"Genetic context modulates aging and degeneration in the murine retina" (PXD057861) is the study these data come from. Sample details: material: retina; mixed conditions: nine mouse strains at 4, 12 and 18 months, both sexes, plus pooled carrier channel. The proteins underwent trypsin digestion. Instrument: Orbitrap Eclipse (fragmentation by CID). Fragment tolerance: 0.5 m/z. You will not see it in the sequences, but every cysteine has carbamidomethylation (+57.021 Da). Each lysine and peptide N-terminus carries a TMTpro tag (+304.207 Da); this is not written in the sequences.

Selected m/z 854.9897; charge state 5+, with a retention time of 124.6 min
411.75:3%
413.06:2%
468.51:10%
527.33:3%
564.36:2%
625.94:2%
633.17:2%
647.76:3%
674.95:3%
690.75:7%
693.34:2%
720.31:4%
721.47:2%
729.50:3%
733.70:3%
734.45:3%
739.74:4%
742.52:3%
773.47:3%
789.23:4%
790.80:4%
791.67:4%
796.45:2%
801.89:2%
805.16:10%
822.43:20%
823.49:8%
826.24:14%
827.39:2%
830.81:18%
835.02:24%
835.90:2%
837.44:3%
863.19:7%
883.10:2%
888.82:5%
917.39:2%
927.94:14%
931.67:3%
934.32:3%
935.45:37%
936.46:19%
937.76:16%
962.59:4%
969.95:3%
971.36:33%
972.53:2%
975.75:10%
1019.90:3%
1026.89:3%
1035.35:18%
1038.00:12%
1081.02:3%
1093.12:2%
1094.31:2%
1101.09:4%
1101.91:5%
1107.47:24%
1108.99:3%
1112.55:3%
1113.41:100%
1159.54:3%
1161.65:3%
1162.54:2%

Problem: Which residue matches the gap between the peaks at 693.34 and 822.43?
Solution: Delta = 129.09; match: glutamate (E) (residue mass 129.04).

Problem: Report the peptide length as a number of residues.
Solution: It contains 34 residues.

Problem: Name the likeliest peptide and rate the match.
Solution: CVEELPEWNFDGSSTFQSEGSNSDMYLHPVAMFR
Match probability: 0.99

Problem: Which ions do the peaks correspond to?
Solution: 935.45: b5 | 971.36: y17²⁺ | 822.43: b4 | 936.46: b5 iso1 | 1035.35: y18²⁺ | 937.76: y25³⁺ | 975.75: y26³⁺ | 468.51: b5²⁺ | 805.16: b10²⁺ | 823.49: b4 iso1 | 720.31: y6 | 1161.65: b7 | 693.34: b3 | 1162.54: b7 iso1 | 564.36: b2 | 721.47: y6 iso1

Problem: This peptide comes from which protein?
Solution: Glutamine synthetase (Glul, P15105), residues 53 to 86.

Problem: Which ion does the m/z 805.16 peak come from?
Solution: m/z 805.16 represents b10²⁺, namely the first 10 residues (CVEELPEWNF), charge 2+.